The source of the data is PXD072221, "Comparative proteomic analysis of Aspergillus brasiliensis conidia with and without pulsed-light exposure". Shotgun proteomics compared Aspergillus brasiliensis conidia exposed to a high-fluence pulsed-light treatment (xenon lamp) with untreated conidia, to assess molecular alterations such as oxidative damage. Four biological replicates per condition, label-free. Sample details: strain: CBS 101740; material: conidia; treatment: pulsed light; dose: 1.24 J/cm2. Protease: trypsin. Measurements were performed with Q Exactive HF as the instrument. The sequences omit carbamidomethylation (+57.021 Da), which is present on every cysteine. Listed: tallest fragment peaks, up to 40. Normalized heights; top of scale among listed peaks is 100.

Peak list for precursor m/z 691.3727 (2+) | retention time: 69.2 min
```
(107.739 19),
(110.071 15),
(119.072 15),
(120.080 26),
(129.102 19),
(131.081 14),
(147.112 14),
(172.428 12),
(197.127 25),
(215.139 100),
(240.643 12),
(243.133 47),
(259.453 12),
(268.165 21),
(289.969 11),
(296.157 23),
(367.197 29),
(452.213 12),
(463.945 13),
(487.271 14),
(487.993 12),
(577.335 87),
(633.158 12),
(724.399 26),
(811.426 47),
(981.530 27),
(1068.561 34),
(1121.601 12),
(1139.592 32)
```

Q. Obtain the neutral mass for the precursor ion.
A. It is 1380.731 Da, since (m/z − 1.00728) × 2 gives that value.

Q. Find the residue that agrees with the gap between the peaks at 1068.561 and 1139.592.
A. The spacing comes out at 71.031. That corresponds to alanine (A), residue mass 71.037.

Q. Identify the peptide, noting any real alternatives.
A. ELASGLSFPIGYK
Chance of being right: 99%
Lower-ranked matches: n/a

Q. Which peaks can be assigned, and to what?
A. 120.080 [immonium F], 129.102 [y1-H2O], 147.112 [y1], 215.139 [a2], 243.133 [b2], 268.165 [internal PIG], 296.157 [b3-H2O], 367.197 [y3], 577.335 [y5], 724.399 [y6], 811.426 [y7], 981.530 [y9], 1068.561 [y10], 1121.601 [y11-H2O], 1139.592 [y11]

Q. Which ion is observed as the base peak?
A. The peak at m/z 215.139 comes from a2, that is, the first 2 residues (EL), charge 1+, minus CO.

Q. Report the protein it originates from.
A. Phospho-2-dehydro-3-deoxyheptonate aldolase (ASPBRDRAFT_137439, A0A1L9U532), residues 179 to 191.

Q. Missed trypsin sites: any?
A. Zero missed sites.